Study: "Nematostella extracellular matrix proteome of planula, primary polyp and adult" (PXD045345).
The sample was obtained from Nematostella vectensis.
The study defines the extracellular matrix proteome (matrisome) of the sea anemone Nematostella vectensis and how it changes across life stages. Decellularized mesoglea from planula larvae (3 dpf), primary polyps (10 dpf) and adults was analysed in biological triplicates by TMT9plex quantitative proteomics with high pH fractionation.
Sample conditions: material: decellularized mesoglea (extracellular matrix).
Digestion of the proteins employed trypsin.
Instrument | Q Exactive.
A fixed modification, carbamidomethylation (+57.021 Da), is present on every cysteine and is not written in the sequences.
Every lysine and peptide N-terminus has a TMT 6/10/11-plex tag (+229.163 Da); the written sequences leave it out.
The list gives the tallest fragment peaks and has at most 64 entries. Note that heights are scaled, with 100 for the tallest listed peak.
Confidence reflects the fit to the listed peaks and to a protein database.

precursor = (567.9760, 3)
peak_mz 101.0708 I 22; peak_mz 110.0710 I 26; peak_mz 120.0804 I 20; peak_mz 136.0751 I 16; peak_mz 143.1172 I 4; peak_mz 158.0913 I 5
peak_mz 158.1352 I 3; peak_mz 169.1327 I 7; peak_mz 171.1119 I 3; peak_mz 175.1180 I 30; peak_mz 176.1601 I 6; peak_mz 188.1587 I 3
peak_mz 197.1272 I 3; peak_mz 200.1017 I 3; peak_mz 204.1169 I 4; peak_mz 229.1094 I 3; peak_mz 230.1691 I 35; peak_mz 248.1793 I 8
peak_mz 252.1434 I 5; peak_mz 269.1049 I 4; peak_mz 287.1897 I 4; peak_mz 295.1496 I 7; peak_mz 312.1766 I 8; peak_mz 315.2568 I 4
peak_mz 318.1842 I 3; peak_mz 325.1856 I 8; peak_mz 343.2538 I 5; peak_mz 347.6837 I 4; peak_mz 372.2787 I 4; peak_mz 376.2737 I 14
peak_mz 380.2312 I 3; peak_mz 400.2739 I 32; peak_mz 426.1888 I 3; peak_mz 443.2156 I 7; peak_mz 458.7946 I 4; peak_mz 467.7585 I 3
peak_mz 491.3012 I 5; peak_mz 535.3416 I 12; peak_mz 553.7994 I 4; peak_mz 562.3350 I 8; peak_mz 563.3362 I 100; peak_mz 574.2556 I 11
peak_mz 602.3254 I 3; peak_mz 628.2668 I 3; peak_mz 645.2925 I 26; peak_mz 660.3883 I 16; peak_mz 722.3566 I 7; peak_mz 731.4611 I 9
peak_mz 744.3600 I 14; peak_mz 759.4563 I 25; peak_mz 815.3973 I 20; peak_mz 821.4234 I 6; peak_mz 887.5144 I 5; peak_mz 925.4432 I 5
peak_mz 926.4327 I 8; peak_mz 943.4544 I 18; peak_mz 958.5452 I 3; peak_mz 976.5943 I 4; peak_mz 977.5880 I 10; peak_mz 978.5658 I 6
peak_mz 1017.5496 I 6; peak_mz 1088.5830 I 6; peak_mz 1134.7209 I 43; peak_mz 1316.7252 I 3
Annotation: 175.12 (y1) | 312.18 (y2) | 443.22 (y3) | 574.26 (y4) | 645.29 (y5) | 744.36 (y6) | 815.40 (y7) | 943.45 (y8) | 287.19 (b1) | 400.27 (b2) | 563.34 (b3) | 660.39 (b4) | 759.46 (b5) | 887.51 (b6) | 958.55 (b7) | 158.09 (y1-NH3) | 295.15 (y2-NH3) | 426.19 (y3-NH3) | 628.27 (y5-NH3) | 926.43 (y8-NH3) | 372.28 (a2) | 535.34 (a3) | 731.46 (a5) | 143.12 (int AV-CO) | 169.13 (int PV-CO) | 171.11 (int AV) | 197.13 (int PV) | 200.10 (int QA) | 269.10 (int MH) | 325.19 (int PVQ) | 101.07 (immonium Q) | 110.07 (immonium H) | 136.08 (immonium Y) | 230.17 (intact tag)
Top candidate: GLYPVQAVAMMHR
Estimated confidence: 0.99
Chemical formula: C73[13C]4H125N20[15N]O18S2
Calculated monoisotopic mass: 1700.9057 Da
Precursor mass error: +0.3 ppm
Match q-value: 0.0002
Source protein: Pyruvate kinase (NEMVEDRAFT_v1g157664, A7RER9)
Location: 363-375
Species: Nematostella vectensis
Observed mass: 1700.906 Da